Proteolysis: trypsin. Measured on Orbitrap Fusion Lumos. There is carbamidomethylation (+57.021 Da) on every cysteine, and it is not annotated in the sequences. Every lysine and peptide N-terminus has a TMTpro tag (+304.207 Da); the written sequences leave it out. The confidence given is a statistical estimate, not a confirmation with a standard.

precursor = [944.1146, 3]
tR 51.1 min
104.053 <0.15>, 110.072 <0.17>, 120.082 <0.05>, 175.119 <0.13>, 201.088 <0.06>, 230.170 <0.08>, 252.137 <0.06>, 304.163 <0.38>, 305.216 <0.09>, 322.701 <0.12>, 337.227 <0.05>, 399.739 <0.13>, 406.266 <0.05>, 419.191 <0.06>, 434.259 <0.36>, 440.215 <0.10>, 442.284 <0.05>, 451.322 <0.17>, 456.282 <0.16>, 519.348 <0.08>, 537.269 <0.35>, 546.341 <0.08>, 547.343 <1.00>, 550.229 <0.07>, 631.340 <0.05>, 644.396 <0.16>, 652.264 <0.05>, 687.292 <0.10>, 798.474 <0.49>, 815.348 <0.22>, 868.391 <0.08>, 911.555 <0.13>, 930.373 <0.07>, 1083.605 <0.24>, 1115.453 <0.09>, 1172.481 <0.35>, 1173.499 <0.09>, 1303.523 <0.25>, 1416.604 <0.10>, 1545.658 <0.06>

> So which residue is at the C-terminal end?
Arginine, symbol R.

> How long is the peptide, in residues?
It contains 23 residues.

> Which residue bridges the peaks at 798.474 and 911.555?
Measured gap 113.081 versus residue mass 113.084: a match to leucine or isoleucine (L/I).

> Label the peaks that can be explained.
imm M at 104.05, imm H at 110.07, y1 at 175.12, AE internal at 201.09, PPG internal at 252.14, y2 at 304.16, intact tag at 305.22, a1 at 406.27, y3 at 419.19, b1 at 434.26, PGIGD internal at 440.22, a2 at 519.35, PPGIGD internal at 537.27, b2 at 547.34, y4 at 550.23, b3 at 644.40, y11²⁺ at 652.26, y5 at 687.29, b5 at 798.47, y6 at 815.35, b6 at 911.56, y7 at 930.37, b8 at 1083.61, y9 at 1115.45, y10 at 1172.48, y11 at 1303.52, y12 at 1416.60, y13 at 1545.66

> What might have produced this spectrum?
ELPPGIGDMAELMGGQDQHMDER
Confidence: 0.99

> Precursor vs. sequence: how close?
Calculated m/z: 944.1092; error: +5.8 ppm.